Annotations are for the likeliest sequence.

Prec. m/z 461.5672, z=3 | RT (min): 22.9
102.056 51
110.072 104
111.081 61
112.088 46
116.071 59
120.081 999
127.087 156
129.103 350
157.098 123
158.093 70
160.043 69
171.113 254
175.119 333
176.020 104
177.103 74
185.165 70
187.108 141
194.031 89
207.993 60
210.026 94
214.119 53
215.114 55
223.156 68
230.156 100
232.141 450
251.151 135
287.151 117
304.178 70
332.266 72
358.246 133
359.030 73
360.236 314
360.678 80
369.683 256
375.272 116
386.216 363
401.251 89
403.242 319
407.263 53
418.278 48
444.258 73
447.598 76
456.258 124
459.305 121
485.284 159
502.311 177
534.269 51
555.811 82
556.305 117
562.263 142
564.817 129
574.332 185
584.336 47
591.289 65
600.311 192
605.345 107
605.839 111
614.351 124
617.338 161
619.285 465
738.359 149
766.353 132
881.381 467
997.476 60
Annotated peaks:
102.056 imm E
112.088 imm R-NH3
120.081 imm F
158.093 y1-NH3
175.119 y1
215.114 y2-NH3
232.141 y2
287.151 b2-NH3
304.178 b2
386.216 y3-NH3
403.242 y3
485.284 y4-NH3
502.311 y4
534.269 a4
562.263 b4
591.289 a5
600.311 y5-NH3
617.338 y5
619.285 b5
738.359 a6
766.353 b6
881.381 b7
Assignment: FREEGFDVK[+43.0058]GR
Chance of being right: 0.90
Runners-up: none found
Molecular formula: C60H91N19O19
Calculated mass: 1381.6739 Da
Explained intensity: 51%
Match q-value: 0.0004
Protein: Putative Peptidase M (NITINOP_1162, A0A0S4KS37)
Species: Candidatus Nitrospira
Order not shown by the fragments: F1-R2

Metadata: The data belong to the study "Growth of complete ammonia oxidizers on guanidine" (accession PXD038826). Source species: Candidatus Nitrospira inopinata. Proteolysis: trypsin. Recorded with HCD fragmentation (instrument: Q Exactive HF).